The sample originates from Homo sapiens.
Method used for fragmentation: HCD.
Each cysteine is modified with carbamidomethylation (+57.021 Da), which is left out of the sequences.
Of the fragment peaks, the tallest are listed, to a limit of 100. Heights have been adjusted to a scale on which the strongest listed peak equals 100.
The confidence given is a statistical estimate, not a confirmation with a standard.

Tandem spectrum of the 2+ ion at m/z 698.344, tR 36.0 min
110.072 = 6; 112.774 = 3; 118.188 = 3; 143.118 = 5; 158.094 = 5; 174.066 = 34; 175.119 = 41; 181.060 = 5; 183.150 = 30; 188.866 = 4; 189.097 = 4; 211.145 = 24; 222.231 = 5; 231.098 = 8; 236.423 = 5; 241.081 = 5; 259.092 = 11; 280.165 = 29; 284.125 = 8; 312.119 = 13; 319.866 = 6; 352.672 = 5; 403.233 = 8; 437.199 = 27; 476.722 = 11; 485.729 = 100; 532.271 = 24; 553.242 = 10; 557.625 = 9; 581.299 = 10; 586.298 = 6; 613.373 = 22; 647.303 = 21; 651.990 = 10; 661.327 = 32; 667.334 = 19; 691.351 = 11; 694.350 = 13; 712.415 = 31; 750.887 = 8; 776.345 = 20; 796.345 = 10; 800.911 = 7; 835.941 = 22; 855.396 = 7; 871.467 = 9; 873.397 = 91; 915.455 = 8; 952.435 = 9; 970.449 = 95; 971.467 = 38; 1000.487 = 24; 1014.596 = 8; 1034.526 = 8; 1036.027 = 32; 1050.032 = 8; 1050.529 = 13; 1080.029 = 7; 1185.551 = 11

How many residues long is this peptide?
12 residues in total.

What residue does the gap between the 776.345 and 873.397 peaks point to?
The gap amounts to 97.052; the matching residue is proline (P) at residue mass 97.053.

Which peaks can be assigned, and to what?
y1 +R 175.119; y3 +LD 403.233; y4 +E 532.271; y5 +D 647.303; y6 +E 776.345; y7 +P 873.397; y7 2+ 437.199; y8 +P 970.449; y8 2+ 485.729; y10 +SQ 1185.551; b2 +PL 211.145; y1-NH3 158.094; y8-H2O 952.435; y8-H2O 2+ 476.722; b3-H2O 280.165; a2 183.150

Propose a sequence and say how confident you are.
PLSQPPEDELDR
Confidence in the match: 0.99
Close rivals: none found

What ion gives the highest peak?
At m/z 485.729 the ion is y8 2+, which denotes the last 8 residues (PPEDELDR), charge 2+.

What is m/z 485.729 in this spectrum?
m/z 485.729 corresponds to y8 2+, i.e. the last 8 residues (PPEDELDR), charge 2+.